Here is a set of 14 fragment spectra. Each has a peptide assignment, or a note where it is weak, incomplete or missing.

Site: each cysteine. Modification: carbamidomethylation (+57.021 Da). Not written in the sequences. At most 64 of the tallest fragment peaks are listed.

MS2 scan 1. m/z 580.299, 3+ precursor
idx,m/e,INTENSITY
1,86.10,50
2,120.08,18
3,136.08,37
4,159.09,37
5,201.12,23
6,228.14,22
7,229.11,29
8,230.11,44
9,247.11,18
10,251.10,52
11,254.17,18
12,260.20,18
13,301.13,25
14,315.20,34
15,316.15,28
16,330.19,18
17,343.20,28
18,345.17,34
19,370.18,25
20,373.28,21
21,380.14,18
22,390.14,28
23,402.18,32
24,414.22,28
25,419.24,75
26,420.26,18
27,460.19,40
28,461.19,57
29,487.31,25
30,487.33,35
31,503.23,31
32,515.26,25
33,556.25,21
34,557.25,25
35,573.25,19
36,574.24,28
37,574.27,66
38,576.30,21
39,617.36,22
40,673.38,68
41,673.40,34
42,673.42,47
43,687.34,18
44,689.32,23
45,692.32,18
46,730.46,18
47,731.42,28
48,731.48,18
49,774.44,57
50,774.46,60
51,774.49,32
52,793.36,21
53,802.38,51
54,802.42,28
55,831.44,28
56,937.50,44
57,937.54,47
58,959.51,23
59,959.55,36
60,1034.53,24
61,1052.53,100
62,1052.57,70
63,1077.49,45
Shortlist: {"TGAICAIDYTWNLLK": 0.99}
Marked peaks: 86.10 (immonium L/I), 136.08 (immonium Y), 230.11 (b3), 260.20 (y2), 343.20 (b4), 373.28 (y3), 402.18 (internal TWN), 487.33 (y4), 503.23 (b5), 515.26 (internal TWNL), 556.25 (b6-18), 574.27 (b6), 673.40 (y5), 687.34 (b7), 774.46 (y6), 802.38 (b8), 937.50 (y7), 1034.53 (y8-18), 1052.53 (y8)

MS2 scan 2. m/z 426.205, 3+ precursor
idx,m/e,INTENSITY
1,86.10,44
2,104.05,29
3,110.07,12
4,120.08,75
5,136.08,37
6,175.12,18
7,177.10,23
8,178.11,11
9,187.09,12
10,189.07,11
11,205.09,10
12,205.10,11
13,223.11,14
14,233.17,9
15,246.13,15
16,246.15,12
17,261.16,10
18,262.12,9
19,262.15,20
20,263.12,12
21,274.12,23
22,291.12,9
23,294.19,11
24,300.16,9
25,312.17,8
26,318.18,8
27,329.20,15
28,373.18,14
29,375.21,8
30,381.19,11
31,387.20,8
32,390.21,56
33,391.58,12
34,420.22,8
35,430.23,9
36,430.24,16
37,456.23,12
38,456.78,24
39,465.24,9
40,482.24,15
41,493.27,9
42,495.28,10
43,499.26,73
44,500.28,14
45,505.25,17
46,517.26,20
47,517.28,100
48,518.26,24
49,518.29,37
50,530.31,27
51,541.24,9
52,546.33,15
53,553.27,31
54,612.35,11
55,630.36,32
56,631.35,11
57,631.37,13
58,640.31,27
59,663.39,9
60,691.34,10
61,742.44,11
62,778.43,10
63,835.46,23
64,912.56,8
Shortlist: {"SWLSYSYQSR": 0.99}
Marked peaks: 86.10 (immonium L/I), 136.08 (immonium Y), 175.12 (y1), 246.13 (a2), 262.15 (y2), 274.12 (b2), 373.18 (y3-17), 387.20 (b3), 390.21 (y3), 553.27 (y4), 640.31 (y5)

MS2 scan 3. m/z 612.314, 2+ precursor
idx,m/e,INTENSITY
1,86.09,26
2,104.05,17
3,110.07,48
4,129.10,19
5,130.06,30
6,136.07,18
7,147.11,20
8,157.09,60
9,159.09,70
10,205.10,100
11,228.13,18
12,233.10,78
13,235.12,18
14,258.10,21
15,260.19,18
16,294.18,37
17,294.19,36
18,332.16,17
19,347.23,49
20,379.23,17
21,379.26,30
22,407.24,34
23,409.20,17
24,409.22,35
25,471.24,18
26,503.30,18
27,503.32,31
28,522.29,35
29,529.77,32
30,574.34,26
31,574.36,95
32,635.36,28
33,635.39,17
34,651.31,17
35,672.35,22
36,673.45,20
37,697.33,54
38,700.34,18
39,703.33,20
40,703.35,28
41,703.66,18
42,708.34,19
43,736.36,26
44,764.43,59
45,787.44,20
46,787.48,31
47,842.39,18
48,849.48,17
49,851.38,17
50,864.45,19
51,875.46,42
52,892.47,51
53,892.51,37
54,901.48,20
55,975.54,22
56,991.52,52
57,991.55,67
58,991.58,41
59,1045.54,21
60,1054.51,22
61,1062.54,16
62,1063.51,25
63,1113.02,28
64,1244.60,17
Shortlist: {"TMVQELLDFK": 0.99}
Marked peaks: 86.09 (immonium L/I), 104.05 (immonium M), 129.10 (y1-18), 147.11 (y1), 205.10 (a2), 233.10 (b2), 294.18 (y2), 332.16 (b3), 409.22 (y3), 522.29 (y4), 635.39 (y5), 764.43 (y6), 875.46 (y7-17), 892.47 (y7), 991.55 (y8)

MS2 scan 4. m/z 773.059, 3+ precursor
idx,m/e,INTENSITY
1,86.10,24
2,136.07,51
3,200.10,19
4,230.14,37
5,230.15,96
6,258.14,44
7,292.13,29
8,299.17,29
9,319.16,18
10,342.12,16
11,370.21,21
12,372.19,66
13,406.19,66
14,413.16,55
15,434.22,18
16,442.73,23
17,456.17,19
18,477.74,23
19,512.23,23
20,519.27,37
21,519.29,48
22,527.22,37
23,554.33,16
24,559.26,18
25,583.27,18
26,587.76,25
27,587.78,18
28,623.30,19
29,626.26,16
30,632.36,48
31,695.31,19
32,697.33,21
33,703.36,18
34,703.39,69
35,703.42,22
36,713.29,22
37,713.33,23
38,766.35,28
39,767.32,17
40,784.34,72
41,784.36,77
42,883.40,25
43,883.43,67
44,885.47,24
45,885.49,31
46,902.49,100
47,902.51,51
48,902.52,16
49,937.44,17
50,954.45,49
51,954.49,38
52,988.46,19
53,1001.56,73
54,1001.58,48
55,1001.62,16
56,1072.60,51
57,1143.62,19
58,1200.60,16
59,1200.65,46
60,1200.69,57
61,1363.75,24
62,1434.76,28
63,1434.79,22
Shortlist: {"QATAVVETASGKGYHSNGGNLQK": 0.60}
Marked peaks: 86.10 (immonium L/I), 136.07 (immonium Y), 200.10 (b2), 258.14 (y2-17), 372.19 (b4), 477.74 (y9^2), 559.26 (y10^2), 587.78 (y11^2), 937.44 (y9-17), 954.49 (y9), 1143.62 (b12), 1200.60 (b13)

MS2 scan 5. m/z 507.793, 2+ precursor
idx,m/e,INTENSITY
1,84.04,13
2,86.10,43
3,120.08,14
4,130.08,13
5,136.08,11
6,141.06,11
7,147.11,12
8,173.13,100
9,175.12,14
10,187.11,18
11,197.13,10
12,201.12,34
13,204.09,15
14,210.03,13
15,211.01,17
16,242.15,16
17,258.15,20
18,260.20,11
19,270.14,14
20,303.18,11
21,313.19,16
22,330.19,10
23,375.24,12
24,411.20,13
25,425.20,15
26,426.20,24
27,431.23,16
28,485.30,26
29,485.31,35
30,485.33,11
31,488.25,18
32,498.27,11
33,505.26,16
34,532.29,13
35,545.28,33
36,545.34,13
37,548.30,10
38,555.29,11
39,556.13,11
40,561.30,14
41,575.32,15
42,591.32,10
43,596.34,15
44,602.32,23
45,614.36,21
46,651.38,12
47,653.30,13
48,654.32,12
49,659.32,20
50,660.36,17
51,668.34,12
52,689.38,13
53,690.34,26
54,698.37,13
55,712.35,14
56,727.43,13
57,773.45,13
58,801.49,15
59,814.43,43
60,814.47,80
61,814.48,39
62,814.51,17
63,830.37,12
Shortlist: {"SISLEPLQK": 0.99}
Marked peaks: 84.04 (immonium E-18), 86.10 (immonium L/I), 147.11 (y1), 173.13 (a2), 201.12 (b2), 258.15 (y2-17), 485.31 (y4), 596.34 (y5-18), 614.36 (y5), 727.43 (y6), 814.47 (y7)

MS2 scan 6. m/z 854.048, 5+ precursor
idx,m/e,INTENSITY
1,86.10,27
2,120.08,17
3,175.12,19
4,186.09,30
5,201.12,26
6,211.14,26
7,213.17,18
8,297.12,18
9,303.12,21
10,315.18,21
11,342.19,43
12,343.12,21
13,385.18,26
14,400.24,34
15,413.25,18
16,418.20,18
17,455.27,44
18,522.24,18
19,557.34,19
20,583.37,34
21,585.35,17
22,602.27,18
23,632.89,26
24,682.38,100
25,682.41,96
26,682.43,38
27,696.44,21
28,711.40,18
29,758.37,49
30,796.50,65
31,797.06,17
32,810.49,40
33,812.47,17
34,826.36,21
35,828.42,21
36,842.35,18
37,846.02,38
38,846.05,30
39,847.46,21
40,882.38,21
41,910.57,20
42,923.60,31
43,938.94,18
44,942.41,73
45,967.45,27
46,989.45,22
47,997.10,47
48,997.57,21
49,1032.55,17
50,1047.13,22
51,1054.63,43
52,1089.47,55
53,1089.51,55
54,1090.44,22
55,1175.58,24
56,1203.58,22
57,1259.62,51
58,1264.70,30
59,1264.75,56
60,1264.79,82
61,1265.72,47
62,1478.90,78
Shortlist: {"TPELRDDDFLGGAECSLGQIVSSQVLTLPLMLKPGKPAGR": 0.90}
Marked peaks: 86.10 (immonium L/I), 120.08 (immonium F), 175.12 (y1), 186.09 (internal GQ), 211.14 (internal LP), 342.19 (internal PLM), 400.24 (y4), 583.37 (internal PLMLK), 585.35 (y6), 632.89 (y12^2), 682.41 (y7), 796.50 (y15^2), 810.49 (y8), 846.02 (y16^2), 882.38 (b16^2), 923.60 (y9), 938.94 (b17^2), 942.41 (b8), 967.45 (b18^2), 997.10 (y19^2), 1054.63 (y10), 1089.47 (b9), 1259.62 (b11), 1264.75 (y12), 1478.90 (y14)

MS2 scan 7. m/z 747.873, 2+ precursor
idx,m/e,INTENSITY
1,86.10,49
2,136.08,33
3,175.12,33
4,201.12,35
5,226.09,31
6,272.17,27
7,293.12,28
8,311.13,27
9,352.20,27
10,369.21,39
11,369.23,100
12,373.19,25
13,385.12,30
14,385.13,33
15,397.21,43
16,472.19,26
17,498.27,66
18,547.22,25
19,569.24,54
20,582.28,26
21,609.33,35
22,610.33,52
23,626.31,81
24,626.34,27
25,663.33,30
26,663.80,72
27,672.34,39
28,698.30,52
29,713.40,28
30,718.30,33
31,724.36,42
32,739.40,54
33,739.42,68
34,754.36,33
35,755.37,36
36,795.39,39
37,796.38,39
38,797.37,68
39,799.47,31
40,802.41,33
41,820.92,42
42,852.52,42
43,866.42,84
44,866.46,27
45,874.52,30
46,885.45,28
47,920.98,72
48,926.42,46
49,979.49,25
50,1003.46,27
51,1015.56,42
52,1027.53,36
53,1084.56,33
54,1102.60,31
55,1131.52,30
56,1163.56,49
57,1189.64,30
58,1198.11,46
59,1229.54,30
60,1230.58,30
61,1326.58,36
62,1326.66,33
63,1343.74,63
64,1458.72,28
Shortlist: {"LSEGPAAMAGPGSPPR": 0.90}
Marked peaks: 86.10 (immonium L/I), 175.12 (y1), 201.12 (b2), 272.17 (y2), 352.20 (y3-17), 369.23 (y3), 610.33 (y6), 626.31 (b7)

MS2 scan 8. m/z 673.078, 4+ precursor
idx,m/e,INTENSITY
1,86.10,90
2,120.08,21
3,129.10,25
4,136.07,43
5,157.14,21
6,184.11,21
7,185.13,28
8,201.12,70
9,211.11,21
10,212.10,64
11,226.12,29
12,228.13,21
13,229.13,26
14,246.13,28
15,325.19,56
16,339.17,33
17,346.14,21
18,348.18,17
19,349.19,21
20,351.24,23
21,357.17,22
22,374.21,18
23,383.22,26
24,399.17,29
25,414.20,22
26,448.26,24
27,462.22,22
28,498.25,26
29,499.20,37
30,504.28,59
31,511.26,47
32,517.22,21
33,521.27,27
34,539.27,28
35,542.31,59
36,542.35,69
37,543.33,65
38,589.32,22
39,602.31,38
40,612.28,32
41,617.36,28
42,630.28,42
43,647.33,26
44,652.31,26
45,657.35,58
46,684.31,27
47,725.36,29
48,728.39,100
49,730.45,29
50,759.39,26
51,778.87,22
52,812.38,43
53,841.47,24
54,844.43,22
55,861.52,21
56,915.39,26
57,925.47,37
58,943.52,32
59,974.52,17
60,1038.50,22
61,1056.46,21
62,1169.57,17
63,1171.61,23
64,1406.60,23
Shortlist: {"EVQCLICCLLHQMYIADPNIAK": 0.60}
Marked peaks: 86.10 (immonium L/I), 129.10 (y1-18), 136.07 (immonium Y), 201.12 (a2), 211.11 (b2-18), 339.17 (b3-18), 357.17 (b3), 499.20 (b4-18), 612.28 (b5-18), 630.28 (b5), 657.35 (y6), 725.36 (b6-18), 728.39 (y7), 841.47 (y8)

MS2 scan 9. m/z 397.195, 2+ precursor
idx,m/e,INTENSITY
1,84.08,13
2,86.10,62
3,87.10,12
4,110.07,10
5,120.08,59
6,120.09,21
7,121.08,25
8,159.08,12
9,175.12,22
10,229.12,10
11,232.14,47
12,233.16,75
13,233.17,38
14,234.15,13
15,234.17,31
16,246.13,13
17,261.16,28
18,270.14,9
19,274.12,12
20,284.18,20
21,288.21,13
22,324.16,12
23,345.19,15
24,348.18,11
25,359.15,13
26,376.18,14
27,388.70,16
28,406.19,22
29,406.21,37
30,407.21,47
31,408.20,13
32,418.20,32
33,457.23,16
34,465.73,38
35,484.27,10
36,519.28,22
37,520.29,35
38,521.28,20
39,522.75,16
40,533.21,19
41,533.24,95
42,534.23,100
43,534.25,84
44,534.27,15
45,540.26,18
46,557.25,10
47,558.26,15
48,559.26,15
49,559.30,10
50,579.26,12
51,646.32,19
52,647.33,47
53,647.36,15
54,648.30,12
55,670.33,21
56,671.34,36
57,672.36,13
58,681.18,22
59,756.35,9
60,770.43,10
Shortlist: {"FLDADGR": 0.95}
Marked peaks: 86.10 (immonium L/I), 120.08 (immonium F), 175.12 (y1), 232.14 (y2), 233.16 (a2), 261.16 (b2), 376.18 (b3), 418.20 (y4), 533.24 (y5), 646.32 (y6)

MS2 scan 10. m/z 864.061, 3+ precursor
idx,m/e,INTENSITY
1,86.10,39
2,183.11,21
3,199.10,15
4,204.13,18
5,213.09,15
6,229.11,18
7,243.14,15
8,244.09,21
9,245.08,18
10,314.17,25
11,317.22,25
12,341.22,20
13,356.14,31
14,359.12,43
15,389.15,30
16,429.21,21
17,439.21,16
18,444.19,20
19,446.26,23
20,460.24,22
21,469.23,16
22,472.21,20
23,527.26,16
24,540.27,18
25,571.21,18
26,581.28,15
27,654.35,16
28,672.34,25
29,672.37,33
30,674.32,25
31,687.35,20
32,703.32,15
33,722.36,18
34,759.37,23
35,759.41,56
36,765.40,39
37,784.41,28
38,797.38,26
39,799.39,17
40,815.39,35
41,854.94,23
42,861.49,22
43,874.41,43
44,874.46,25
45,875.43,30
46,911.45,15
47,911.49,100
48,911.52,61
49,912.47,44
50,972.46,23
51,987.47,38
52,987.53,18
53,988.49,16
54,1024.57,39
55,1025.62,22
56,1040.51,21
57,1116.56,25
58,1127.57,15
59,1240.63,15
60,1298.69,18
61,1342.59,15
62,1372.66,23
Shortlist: {"NEDLTELLNGMDEELDSPEELGK": 0.90}
Marked peaks: 86.10 (immonium L/I), 204.13 (y2), 244.09 (b2), 317.22 (y3), 356.14 (internal PEE), 359.12 (b3), 446.26 (y4), 654.35 (y6-18), 874.41 (y8), 1342.59 (y12-18)

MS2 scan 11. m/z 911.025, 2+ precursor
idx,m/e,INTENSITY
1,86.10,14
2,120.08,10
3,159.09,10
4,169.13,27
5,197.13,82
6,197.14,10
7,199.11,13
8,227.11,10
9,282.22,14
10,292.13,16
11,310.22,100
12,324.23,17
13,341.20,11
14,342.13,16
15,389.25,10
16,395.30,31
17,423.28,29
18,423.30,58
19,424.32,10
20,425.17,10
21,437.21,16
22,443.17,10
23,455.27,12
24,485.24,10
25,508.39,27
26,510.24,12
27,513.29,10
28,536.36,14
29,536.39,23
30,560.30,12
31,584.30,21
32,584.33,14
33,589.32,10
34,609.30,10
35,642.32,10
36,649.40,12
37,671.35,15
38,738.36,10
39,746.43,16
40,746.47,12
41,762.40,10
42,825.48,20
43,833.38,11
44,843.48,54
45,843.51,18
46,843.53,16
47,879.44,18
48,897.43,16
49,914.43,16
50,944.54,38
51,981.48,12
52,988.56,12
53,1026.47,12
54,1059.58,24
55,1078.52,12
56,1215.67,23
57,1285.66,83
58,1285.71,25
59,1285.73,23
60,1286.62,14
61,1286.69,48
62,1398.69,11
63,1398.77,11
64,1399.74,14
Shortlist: {"PVILLPEDTPPFLELK": 0.90}
Marked peaks: 86.10 (immonium L/I), 169.13 (a2), 197.13 (b2), 282.22 (a3), 310.22 (b3), 324.23 (internal LLP), 342.13 (internal PED), 389.25 (y3), 423.30 (b4), 455.27 (internal PPFL), 536.39 (b5), 649.40 (y5), 746.43 (y6), 825.48 (y7-18), 843.51 (y7), 944.54 (y8), 1059.58 (y9), 1285.66 (y11), 1398.77 (y12)

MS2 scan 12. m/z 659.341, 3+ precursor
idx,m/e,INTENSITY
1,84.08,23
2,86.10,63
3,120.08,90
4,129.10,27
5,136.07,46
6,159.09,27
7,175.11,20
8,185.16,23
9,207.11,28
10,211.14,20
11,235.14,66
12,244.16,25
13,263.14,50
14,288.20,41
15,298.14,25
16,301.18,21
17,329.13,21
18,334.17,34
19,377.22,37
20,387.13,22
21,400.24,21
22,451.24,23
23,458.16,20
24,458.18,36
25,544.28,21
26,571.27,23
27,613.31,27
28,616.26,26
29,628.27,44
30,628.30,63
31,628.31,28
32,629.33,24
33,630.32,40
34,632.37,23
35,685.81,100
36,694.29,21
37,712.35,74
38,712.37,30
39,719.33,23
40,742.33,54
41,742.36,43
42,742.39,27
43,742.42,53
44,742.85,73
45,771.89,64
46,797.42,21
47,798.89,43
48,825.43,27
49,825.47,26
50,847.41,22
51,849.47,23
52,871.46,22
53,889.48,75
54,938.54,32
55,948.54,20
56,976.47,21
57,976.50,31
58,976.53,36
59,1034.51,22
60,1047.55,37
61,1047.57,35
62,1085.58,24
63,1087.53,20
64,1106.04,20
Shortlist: {"KKEDELWASFLNDVGPK": 0.99}
Marked peaks: 84.08 (immonium K-17), 86.10 (immonium L/I), 120.08 (immonium F), 129.10 (b2^2), 301.18 (y3), 544.28 (b9^2), 629.33 (y6), 630.32 (b5), 742.42 (y7), 871.46 (y8-18), 889.48 (y8), 976.50 (y9), 1047.55 (y10), 1087.53 (b9)

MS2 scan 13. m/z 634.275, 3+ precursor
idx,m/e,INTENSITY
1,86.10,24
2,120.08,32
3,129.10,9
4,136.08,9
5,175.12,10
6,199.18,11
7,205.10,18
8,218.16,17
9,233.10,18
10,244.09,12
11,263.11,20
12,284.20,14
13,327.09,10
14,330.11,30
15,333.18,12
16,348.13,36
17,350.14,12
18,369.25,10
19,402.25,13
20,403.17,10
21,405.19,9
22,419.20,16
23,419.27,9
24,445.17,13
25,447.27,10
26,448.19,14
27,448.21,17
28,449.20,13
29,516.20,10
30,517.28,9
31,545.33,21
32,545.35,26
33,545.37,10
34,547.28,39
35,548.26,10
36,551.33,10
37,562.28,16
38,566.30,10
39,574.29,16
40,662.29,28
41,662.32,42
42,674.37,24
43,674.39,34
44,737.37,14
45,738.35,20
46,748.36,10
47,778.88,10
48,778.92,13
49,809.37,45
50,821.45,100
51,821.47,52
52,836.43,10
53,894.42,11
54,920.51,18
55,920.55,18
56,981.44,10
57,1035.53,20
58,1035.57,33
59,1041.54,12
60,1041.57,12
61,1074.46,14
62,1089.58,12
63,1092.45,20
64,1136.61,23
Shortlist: {"LGIYDADGDGDFDVDDAK": 0.90}
Marked peaks: 86.10 (immonium L/I), 120.08 (immonium F), 129.10 (y1-18), 136.08 (immonium Y), 218.16 (y2), 244.09 (internal ADG), 284.20 (b3), 333.18 (y3), 350.14 (internal YDA), 405.19 (y7^2), 419.27 (a4), 447.27 (b4), 448.21 (y4), 449.20 (internal GIYD), 547.28 (y5), 562.28 (b5), 662.29 (y6), 748.36 (b7), 809.37 (y7), 981.44 (y9), 1074.46 (b11-18), 1092.45 (b11)

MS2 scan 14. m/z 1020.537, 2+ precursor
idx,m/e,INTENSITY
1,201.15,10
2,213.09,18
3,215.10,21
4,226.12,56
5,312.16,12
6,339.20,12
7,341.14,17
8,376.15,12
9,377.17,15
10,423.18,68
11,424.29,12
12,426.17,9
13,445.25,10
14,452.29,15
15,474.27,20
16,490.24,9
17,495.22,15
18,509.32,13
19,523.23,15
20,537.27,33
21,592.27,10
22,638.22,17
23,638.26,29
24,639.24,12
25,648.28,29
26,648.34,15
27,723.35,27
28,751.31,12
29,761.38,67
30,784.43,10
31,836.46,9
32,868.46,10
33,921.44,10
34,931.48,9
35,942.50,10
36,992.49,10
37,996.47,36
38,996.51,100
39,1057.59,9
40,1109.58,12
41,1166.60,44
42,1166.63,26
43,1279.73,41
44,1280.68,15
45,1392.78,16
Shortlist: {"(-17.03)-QPVDPQLLGIPDYFDIVK": 0.90}
Marked peaks: 339.20 (internal PQL), 341.14 (internal DPQ), 376.15 (internal PDY), 423.18 (b4), 426.17 (internal DYF), 452.29 (internal PQLL), 537.27 (internal PVDPQ), 648.28 (b6), 761.38 (b7), 784.43 (y6), 931.48 (b9), 996.51 (y8), 1109.58 (y9), 1166.60 (y10), 1392.78 (y12)

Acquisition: The sample material stems from Homo sapiens. Digestion of the proteins employed trypsin. Spectrometer: TripleTOF 5600.